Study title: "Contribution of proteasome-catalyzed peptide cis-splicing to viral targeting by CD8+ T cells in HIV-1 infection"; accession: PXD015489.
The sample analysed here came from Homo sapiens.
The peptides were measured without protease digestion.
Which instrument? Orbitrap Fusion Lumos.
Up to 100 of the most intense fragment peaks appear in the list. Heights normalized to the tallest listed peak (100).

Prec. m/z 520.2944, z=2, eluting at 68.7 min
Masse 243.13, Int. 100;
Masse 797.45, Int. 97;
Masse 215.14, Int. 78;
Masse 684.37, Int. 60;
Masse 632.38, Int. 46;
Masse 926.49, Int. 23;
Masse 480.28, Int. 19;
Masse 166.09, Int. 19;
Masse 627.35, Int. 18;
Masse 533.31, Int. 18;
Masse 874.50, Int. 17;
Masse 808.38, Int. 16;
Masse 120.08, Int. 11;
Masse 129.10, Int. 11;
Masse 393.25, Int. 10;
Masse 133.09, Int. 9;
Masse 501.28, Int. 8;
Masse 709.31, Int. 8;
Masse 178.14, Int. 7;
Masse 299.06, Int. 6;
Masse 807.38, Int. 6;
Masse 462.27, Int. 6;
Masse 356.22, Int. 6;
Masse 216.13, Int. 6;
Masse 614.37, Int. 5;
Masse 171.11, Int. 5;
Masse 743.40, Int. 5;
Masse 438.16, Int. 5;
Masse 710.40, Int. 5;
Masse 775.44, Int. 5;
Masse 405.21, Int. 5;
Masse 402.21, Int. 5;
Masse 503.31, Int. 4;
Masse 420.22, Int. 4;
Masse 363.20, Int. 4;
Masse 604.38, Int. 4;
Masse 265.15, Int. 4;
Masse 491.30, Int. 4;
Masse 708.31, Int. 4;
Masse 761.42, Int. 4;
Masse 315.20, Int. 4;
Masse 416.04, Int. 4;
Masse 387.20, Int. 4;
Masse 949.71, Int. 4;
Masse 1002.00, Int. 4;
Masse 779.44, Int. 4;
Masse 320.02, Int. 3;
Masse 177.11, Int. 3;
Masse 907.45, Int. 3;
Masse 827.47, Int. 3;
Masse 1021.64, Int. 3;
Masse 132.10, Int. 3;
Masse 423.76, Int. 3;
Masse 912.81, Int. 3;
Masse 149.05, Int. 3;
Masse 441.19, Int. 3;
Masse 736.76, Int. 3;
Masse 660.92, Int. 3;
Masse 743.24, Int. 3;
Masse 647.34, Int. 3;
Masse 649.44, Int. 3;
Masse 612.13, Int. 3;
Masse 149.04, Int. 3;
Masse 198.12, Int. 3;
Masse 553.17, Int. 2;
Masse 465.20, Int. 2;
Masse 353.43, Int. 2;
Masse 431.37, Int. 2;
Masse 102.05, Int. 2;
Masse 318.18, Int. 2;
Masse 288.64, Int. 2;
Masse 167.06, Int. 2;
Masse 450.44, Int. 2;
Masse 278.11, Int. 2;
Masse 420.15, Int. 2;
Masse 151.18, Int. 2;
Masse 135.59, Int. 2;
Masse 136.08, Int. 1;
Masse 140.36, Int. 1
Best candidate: LELGFSKVF - 99%
Modified residues: none
Molecular formula: C51H78N10O13
Calculated monoisotopic mass: 1038.5750 Da
Error: -0.7 ppm
Bond coverage: 8 of 8
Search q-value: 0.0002
Protein match: Ribonucleoside-diphosphate reductase subunit M2 (RRM2, P31350)
Position in protein: 333-341
Organism: Homo sapiens
Precursor neutral mass: 1038.574 Da
Identified fragments: 166.09: y1, 265.15: y2, 393.25: y3, 480.28: y4, 627.35: y5, 684.37: y6, 797.45: y7, 926.49: y8, 243.13: b2, 356.22: b3, 647.34: b6, 775.44: b7, 874.50: b8, 462.27: y4-H2O, 779.44: y7-H2O, 215.14: a2, 171.11: int LG, 198.12: int SK-H2O, 216.13: int SK, 315.20: int SKV, 318.18: int LGF, 363.20: int FSK, 405.21: int LGFS, 420.22: int GFSK, 102.05: immonium E, 120.08: immonium F